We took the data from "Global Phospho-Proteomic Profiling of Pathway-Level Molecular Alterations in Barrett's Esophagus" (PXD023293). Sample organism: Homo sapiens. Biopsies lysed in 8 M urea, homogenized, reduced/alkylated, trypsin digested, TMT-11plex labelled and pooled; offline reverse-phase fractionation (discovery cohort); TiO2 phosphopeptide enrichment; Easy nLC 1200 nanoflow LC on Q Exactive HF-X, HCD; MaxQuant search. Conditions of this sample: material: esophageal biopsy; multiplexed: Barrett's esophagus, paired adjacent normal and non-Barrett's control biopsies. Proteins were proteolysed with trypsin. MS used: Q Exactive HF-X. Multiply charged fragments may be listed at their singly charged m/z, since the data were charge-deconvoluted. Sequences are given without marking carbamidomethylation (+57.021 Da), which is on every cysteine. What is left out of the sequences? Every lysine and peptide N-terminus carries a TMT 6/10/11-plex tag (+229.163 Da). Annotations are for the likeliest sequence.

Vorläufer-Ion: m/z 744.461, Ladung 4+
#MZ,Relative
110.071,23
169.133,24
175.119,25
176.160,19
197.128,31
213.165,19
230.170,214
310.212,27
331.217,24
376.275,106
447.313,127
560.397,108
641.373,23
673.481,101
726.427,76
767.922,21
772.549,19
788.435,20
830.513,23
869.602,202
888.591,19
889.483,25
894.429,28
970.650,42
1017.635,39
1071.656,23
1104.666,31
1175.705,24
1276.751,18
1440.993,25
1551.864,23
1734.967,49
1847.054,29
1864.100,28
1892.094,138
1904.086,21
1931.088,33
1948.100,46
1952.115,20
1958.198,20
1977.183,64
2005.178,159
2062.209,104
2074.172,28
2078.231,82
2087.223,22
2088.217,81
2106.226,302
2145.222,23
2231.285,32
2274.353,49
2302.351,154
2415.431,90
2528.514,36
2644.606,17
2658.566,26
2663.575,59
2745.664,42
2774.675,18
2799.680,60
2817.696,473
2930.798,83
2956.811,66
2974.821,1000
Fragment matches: intact tag 230.170; internal PVL 310.212; b1 331.217; y1 376.275; y2 447.313; y3 560.397; y4 673.481; b10²⁺ 767.922; y5 772.549; y6 869.602; b4 888.591; y7 970.650; b5 1017.635; b6 1104.666; b7 1175.705; b8 1276.751; y9 1440.993; a11 1864.100; b11 1892.094; y14 1958.198; a12 1977.183; b12 2005.178; a13 2078.231; y15 2087.223; b13-H2O 2088.217; b13 2106.226; a15 2274.353; b15 2302.351; b16 2415.431; b17 2528.514; y18 2644.606; precursor 2974.821
Leading candidate: TTVKESATEEKLTPVLLAK
Estimated probability: 99%
Modifications: only the fixed ones
Calculated mass: 2973.8137 Da
Matched intensity: 68%
Backbone bonds with an ion: 15 of 18
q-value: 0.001
Observed mass: 2973.815 Da